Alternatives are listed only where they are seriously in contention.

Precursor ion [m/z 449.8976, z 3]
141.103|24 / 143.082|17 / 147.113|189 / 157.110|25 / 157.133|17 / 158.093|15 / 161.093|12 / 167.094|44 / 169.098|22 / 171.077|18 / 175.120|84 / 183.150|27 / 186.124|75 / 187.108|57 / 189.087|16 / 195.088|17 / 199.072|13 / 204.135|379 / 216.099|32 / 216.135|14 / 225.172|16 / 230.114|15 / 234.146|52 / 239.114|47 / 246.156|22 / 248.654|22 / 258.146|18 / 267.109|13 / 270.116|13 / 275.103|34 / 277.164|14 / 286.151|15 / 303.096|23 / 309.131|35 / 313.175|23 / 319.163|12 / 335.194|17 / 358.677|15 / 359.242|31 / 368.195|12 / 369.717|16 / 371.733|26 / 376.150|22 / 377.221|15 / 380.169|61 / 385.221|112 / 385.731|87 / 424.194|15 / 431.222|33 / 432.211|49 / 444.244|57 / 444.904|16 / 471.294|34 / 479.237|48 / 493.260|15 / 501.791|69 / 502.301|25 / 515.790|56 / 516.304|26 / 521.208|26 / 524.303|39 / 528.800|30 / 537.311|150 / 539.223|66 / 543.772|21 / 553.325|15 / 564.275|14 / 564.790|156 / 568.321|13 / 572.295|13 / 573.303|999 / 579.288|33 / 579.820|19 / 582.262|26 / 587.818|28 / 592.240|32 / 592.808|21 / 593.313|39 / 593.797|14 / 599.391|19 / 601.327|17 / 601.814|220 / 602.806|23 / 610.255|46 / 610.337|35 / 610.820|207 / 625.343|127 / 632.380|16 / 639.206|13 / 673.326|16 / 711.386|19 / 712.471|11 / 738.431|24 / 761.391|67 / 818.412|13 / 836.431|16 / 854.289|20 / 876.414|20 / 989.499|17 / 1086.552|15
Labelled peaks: y1 (204.135) | y5 (568.321) | y6 (625.343) | y6 2+ (313.175) | y7 (738.431) | y7 2+ (369.717) | b2 (239.114) | b4 (424.194) | b5 (539.223) | b5 2+ (270.116) | b6 (610.255) | y1-H2O (186.124) | y1-NH3 (187.108) | b5-H2O (521.208) | a6 (582.262)
Potential peptides:
  HTQGDALGGHAVK(cam) (prob. 30%)
  HTQGDALGGH(cam)AVK (prob. 5%)
  none of these (prob. 65%)
The doubt is over which residue is modified.
Observed mass: 1346.671 Da

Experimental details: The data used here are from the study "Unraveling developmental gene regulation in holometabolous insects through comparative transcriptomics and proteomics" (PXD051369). Taxon: Bombyx mori. Experimental condition: material: whole animal; time: pupa, day 3 post-pupation; stage: pupa. Proteolytic enzyme: trypsin. Fragmentation was carried out by HCD, with Orbitrap Exploris 480 as the instrument.